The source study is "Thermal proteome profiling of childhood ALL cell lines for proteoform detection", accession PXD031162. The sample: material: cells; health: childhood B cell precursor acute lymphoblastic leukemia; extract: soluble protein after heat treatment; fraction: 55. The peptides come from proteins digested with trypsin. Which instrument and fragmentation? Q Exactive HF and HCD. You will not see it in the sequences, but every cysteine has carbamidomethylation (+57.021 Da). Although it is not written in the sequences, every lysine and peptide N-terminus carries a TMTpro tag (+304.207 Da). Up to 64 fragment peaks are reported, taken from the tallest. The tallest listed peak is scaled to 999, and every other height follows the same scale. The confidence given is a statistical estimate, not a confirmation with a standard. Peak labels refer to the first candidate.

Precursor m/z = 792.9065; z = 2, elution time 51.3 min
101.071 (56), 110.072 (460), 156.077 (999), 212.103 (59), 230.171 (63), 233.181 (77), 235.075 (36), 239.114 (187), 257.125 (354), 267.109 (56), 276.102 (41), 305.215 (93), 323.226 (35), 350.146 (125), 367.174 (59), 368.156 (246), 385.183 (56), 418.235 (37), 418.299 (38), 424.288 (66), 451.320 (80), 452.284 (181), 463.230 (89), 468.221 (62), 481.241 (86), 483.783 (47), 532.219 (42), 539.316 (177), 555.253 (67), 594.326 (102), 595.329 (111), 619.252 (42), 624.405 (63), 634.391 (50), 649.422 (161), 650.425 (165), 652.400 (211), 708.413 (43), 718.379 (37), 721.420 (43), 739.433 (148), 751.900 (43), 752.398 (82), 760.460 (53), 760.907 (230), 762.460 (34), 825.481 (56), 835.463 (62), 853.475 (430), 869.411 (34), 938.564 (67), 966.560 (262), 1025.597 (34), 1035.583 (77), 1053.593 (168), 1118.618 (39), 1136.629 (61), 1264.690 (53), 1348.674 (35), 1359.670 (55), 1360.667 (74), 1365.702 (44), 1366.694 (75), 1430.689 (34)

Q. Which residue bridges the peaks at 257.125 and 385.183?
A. It works out to 128.058, which fits glutamine (Q) (residue mass 128.059).

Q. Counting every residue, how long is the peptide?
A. 11 residues.

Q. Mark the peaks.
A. 156.077 is y1 +H, 257.125 is y2 +T, 385.183 is y3 +Q, 532.219 is y4 +M[Oxidation], 619.252 is y5 +S, 452.284 is b1 +F, 539.316 is b2 +S, 652.400 is b3 +I, 739.433 is b4 +S, 853.475 is b5 +N, 966.560 is b6 +L, 1053.593 is b7 +S, 239.114 is y2-H2O, 367.174 is y3-H2O, 368.156 is y3-NH3, 468.221 is y4-CH4SO, 555.253 is y5-CH4SO, 869.411 is y8-CH4SO, 634.391 is b3-H2O, 721.420 is b4-H2O, 835.463 is b5-H2O, 1035.583 is b7-H2O, 1136.629 is b8-CH4SO, 1264.690 is b9-CH4SO, 424.288 is a1, 624.405 is a3, 825.481 is a5, 938.564 is a6, 1025.597 is a7, 760.907 is precursor-CH4SO(2+), 235.075 is internal SM[Oxidation], 276.102 is internal M[Oxidation]Q, 101.071 is Q immonium, 110.072 is H immonium, 305.215 is intact tag

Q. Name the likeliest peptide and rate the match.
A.
  FSISNLSM[Oxidation]QTH 99%

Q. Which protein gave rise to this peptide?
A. Baculoviral IAP repeat-containing protein 2 (BIRC2, Q13490), residues 259 to 269.